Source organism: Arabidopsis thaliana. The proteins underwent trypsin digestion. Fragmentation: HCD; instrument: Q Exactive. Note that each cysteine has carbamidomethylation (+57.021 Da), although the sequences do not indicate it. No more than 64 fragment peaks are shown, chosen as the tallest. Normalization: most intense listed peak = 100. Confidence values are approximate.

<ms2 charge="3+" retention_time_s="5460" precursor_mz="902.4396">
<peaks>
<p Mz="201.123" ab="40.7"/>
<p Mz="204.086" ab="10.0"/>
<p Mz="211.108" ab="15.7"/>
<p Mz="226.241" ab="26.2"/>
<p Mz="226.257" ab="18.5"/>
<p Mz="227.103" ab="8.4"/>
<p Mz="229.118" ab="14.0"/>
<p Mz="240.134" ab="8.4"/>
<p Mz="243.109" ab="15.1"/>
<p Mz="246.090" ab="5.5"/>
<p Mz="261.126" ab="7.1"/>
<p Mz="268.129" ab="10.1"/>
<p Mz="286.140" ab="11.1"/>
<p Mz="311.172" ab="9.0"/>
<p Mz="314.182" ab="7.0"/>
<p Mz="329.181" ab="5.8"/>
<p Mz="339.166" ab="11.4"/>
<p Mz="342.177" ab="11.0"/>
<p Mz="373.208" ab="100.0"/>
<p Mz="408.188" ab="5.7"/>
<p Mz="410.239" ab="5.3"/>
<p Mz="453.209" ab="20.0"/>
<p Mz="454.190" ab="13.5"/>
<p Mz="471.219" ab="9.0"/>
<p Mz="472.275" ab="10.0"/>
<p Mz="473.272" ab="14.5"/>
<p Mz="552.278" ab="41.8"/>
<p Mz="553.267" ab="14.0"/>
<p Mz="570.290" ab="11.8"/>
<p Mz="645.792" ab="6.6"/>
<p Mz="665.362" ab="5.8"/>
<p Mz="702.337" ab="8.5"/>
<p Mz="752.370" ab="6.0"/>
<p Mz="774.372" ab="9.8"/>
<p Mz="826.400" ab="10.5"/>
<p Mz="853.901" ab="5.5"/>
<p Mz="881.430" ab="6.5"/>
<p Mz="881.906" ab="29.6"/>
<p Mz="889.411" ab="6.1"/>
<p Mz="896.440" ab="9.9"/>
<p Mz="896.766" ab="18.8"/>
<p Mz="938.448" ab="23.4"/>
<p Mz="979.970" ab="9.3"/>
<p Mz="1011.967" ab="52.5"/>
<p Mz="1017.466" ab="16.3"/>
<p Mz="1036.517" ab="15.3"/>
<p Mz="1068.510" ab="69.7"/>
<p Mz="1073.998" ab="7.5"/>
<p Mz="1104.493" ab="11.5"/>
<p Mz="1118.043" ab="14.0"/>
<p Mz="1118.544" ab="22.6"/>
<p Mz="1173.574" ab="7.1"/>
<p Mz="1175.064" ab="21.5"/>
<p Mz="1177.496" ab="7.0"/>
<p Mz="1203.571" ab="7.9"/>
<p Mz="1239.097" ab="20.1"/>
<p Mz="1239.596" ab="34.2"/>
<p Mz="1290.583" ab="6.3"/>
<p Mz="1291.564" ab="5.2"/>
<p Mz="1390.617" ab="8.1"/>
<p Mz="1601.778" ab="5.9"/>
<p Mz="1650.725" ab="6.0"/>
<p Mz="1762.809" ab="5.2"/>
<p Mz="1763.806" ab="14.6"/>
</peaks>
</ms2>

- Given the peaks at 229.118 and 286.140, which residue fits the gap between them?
  Measured gap 57.022 versus residue mass 57.021: a match to glycine (G).

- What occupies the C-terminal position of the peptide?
  Lysine, K.

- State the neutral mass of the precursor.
  Applying (m/z − 1.00728) × 3 yields 2704.297 Da.

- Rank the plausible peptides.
  - EVGANVIM[Oxidation]ISQASSEHSVCFAVPEK (0.99)

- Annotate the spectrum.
  - a2, 201.123
- b2-H2O, 211.108
- int. PE, 227.103
- b2, 229.118
- int. GAN, 243.109
- int. IM[Oxidation], 261.126
- b3-H2O, 268.129
- b3, 286.140
- int. ISQ-H2O, 311.172
- int. ISQ, 329.181
- b4-H2O, 339.166
- int. VGAN, 342.177
- y3, 373.208
- b5-H2O, 453.209
- b5-NH3, 454.190
- b5, 471.219
- y4, 472.275
- b6-H2O, 552.278
- b6-NH3, 553.267
- b6, 570.290
- b7-H2O, 665.362
- y23+++, 826.400
- y16++, 881.906
- parent-H2O+++, 896.440
- parent-NH3+++, 896.766
- y17++, 938.448
- y18-CH4SO++, 979.970
- y18++, 1011.967
- y9, 1036.517
- y19++, 1068.510
- y20++, 1118.043
- y20++ isotope, 1118.544
- y10, 1173.574
- y21++, 1175.064
- y23++, 1239.097
- y23++ isotope, 1239.596
- y16, 1762.809